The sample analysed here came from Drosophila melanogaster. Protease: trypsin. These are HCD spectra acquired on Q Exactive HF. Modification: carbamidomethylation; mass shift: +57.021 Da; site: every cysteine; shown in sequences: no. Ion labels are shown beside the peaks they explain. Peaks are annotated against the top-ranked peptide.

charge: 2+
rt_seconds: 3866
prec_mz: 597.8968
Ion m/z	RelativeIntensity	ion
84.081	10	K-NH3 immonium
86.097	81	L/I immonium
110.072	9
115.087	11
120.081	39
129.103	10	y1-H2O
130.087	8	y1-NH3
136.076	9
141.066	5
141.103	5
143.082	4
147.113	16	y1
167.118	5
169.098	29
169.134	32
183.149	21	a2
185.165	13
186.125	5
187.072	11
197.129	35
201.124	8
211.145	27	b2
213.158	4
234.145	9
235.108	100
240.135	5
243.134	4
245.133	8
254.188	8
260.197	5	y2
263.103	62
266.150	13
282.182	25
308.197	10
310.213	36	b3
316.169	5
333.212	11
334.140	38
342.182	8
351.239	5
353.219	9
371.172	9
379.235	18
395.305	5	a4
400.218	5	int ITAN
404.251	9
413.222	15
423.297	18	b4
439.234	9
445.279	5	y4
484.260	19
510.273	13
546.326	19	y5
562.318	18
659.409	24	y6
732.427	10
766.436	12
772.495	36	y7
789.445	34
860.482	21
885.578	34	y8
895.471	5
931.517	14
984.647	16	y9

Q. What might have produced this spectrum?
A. LPVILITANLK (99%)
Probable co-eluting peptide: DFAAGGISAAVSK, charge 2, m/z 597.31; its peaks: y2 234.15, b2 263.10, y3 333.21, b3 334.14, y4 404.25, y6 562.32, y8 732.43, y9 789.45, y10 860.48, y11 931.52